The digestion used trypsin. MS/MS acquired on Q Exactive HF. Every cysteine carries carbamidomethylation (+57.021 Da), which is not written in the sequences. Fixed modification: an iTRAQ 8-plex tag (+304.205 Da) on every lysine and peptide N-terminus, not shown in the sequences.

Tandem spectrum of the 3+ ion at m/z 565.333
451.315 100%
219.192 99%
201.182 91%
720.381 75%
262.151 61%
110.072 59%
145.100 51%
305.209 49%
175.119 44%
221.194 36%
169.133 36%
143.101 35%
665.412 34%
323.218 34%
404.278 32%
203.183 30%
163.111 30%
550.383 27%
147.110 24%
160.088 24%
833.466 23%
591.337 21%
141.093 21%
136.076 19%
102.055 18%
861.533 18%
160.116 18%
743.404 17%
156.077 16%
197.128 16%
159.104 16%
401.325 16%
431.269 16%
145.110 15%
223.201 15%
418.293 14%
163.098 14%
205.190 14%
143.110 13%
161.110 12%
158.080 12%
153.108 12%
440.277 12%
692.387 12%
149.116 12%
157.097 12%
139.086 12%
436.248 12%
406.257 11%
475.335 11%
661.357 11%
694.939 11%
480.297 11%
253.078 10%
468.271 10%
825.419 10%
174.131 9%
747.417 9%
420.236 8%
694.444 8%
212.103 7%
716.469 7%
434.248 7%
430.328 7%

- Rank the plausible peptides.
  TGQEIPVN[Deamidated]VK
P(correct): 0.99

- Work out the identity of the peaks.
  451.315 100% y1
219.192 99% n/a
201.182 91% n/a
720.381 75% b4
262.151 61% n/a
110.072 59% n/a
145.100 51% n/a
305.209 49% cleaved tag
175.119 44% n/a
221.194 36% n/a
169.133 36% n/a
143.101 35% n/a
665.412 34% y3
323.218 34% n/a
404.278 32% n/a
203.183 30% n/a
163.111 30% n/a
550.383 27% y2
147.110 24% n/a
160.088 24% n/a
833.466 23% b5
591.337 21% b3
141.093 21% n/a
136.076 19% n/a
102.055 18% imm E
861.533 18% y5
160.116 18% n/a
743.404 17% n/a
156.077 16% n/a
197.128 16% n/a
159.104 16% n/a
401.325 16% n/a
431.269 16% y5^2
145.110 15% n/a
223.201 15% n/a
418.293 14% n/a
163.098 14% n/a
205.190 14% n/a
143.110 13% n/a
161.110 12% n/a
158.080 12% n/a
153.108 12% n/a
440.277 12% n/a
692.387 12% a4
149.116 12% n/a
157.097 12% n/a
139.086 12% n/a
436.248 12% n/a
406.257 11% b1
475.335 11% n/a
661.357 11% n/a
694.939 11% n/a
480.297 11% n/a
253.078 10% n/a
468.271 10% n/a
825.419 10% n/a
174.131 9% n/a
747.417 9% n/a
420.236 8% n/a
694.444 8% n/a
212.103 7% n/a
716.469 7% n/a
434.248 7% n/a
430.328 7% n/a